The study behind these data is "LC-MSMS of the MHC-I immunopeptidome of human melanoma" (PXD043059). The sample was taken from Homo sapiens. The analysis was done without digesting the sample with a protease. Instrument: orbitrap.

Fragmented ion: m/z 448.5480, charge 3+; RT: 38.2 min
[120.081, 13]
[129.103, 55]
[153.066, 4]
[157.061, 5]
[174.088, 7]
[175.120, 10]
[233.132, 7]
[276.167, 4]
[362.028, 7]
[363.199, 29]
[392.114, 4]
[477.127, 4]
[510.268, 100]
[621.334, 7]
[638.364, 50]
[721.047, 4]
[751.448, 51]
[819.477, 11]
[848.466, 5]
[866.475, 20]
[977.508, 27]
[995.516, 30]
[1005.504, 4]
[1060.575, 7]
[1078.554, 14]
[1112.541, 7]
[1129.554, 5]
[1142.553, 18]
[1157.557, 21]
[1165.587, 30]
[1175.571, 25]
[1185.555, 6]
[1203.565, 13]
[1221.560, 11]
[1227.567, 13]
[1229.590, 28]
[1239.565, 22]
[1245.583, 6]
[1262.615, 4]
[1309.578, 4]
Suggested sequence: NSM(+15.99)EDIKFSTR
P(correct): 99%
Modifications: oxidation on M3 | Chemical formula: C55H90N16O21S | Theoretical neutral mass: 1342.6187 Da | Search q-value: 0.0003 | Species: Homo sapiens | Measured neutral mass: 1342.622 Da | Order not shown by the fragments: none
Explained peaks: imm F 120.081; a2 174.088; y1 175.120; y2 276.167; y3 363.199; M(+15.99)ED internal 392.114; y4 510.268; y5-NH3 621.334; y5 638.364; y6 751.448; y7-H2O 848.466; y7 866.475; y8-H2O 977.508; y8 995.516; y9-CH4SO 1078.554; y9 1142.553; y10-CH4SO 1165.587; y10 1229.590